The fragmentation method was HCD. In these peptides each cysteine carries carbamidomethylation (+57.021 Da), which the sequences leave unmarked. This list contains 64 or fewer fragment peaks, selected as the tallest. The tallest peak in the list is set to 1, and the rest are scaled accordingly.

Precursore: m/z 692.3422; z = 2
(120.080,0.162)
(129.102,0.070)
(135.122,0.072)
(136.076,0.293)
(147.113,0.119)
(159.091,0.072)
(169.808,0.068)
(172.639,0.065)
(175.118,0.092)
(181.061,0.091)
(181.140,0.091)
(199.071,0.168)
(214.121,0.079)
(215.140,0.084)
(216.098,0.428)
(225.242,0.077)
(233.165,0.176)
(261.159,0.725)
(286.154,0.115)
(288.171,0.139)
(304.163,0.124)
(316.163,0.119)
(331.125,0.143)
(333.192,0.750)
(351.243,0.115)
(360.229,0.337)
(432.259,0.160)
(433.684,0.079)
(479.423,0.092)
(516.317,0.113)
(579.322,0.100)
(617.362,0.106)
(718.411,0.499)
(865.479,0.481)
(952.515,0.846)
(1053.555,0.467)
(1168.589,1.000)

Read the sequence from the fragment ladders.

The 2+ precursor ion, m/z 692.3422, has neutral mass 1382.670 Da.

The y series is read from the C-terminus and starts from water plus a proton (19.018):
y1 175.118: +156.100 = R
y2 304.163: +129.045 = E
y4 516.317: +212.154 = a gap that fits L/I + V (order open)
y5 617.362: +101.045 = T
y6 718.411: +101.049 = T
y7 865.479: +147.068 = F
y8 952.515: +87.036 = S
y9 1053.555: +101.040 = T
y10 1168.589: +115.034 = D
Beyond the last y ion, up to the whole peptide (MH+): 215.09 = a gap that fits N + T, or Q + S (order open)

b series | from N-terminus | start H+ (1.007):
b2 216.098: +215.091 = a gap that fits N + T, or Q + S (order open)
b3 331.125: +115.027 = D

Result: (215.091 Da)DTSFTT(212.154 Da)ER, incomplete where a mass is shown.

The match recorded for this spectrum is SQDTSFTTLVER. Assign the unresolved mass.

SQ weighs 215.091, for the gap of 215.091.
LV weighs 212.152, for the gap of 212.154.
Its calculated mass is 1382.668 Da, and the precursor gives 1382.670.

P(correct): 0.99
Annotation: {"1168.589": "y10", "952.515": "y8", "718.411": "y6", "865.479": "y7", "1053.555": "y9", "216.098": "b2", "199.071": "b2-NH3", "120.080": "imm F", "331.125": "b3", "304.163": "y2", "286.154": "y2-H2O", "516.317": "y4", "617.362": "y5", "175.118": "y1", "215.140": "internal TL"}